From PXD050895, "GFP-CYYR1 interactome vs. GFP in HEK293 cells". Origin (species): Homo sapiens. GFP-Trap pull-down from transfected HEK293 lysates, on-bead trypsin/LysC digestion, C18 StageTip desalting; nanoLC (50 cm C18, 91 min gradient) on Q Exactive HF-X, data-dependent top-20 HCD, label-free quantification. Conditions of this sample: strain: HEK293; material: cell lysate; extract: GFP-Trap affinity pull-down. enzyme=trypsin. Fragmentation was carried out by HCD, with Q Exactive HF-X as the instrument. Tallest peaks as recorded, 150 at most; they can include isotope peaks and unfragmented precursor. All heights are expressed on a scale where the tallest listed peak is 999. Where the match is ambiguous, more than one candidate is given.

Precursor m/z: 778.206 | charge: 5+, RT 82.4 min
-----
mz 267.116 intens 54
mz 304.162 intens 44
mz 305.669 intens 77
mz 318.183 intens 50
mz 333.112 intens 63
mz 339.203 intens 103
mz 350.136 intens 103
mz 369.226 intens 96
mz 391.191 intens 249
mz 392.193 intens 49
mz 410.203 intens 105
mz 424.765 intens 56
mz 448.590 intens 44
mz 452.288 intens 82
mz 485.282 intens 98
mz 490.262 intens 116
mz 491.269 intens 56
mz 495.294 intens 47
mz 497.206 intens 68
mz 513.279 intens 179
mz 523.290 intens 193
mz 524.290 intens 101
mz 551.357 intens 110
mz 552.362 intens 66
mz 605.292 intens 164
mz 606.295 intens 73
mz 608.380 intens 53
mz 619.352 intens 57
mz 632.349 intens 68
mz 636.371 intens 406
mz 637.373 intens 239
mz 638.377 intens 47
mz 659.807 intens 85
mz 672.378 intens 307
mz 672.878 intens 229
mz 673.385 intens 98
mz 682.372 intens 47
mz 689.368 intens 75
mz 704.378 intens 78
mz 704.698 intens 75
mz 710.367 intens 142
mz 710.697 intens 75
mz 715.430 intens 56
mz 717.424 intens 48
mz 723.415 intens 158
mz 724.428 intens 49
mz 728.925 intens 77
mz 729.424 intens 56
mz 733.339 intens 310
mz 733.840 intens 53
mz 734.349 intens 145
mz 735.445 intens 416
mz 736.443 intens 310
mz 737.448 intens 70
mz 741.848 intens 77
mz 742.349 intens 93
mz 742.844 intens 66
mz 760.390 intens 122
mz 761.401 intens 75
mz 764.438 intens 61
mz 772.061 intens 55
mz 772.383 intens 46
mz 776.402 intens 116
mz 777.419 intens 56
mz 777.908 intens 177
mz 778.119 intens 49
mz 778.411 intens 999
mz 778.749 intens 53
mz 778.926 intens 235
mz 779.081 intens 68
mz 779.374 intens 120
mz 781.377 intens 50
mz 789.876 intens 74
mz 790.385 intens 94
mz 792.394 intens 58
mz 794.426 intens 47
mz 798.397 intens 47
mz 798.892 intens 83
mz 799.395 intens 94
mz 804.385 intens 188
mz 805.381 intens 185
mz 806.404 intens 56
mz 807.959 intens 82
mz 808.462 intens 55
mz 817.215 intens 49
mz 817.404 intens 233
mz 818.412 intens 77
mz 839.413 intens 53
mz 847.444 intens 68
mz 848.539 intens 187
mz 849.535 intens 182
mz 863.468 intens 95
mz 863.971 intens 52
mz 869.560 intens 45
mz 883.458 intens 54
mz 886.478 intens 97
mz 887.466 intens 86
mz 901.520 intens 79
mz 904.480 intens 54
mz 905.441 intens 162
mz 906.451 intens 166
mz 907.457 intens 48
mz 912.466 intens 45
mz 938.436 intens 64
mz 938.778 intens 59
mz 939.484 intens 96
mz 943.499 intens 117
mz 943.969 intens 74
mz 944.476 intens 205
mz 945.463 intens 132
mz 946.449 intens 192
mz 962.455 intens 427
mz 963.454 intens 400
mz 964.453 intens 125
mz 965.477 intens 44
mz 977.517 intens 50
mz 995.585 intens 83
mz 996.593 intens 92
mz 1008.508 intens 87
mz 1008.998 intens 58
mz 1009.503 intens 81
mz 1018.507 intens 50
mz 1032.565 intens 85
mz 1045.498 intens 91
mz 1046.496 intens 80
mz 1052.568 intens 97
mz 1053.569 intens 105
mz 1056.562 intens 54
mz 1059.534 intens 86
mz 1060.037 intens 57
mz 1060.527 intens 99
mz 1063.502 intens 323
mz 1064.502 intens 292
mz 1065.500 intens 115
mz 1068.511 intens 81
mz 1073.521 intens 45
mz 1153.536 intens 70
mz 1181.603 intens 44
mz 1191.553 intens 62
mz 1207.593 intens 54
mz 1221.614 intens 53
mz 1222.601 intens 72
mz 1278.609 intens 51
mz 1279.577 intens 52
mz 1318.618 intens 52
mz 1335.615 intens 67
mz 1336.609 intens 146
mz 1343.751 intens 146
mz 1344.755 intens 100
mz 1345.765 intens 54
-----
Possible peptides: {"RVEQPLYGLDGSAAKEATEEQSALPTLMSVMLAKPR": 0.90}
Modifications: none
Intensity explained: 17%
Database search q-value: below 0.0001
Protein's organism: Homo sapiens
Interpreted peaks: 305.67 (b5^2) | 448.59 (y12^3) | 485.28 (a4) | 513.28 (b4) | 672.38 (y12^2) | 672.88 (y12^2 isotope) | 673.39 (y12^2 2nd isotope) | 715.43 (y6) | 723.42 (b6) | 728.93 (y13^2) | 729.42 (y13^2 isotope) | 764.44 (y14^2) | 807.96 (y15^2) | 808.46 (y15^2 isotope) | 863.47 (y16-NH3^2) | 863.97 (y16-NH3^2 isotope) | 886.48 (b7) | 901.52 (y8) | 943.50 (b8) | 943.97 (b18^2) | 944.48 (y27^3) | 1008.51 (b19^2) | 1032.57 (y9) | 1207.59 (b23-NH3^2) | 1343.75 (y12) | 1344.76 (y12 isotope) | 1345.77 (y12 2nd isotope)
Probable co-eluting peptide: PSPQLLVLFGSQTGTAQDVSER, 3+, precursor 777.40. Ions: 304.16 (y2) | 391.19 (y3) | 410.20 (b4) | 490.26 (y4) | 523.29 (b5) | 605.29 (y5) | 636.37 (b6) | 804.39 (y7) | 962.46 (y9) | 995.59 (b9) | 1063.50 (y10) | 1191.55 (y11) | 1335.62 (y13)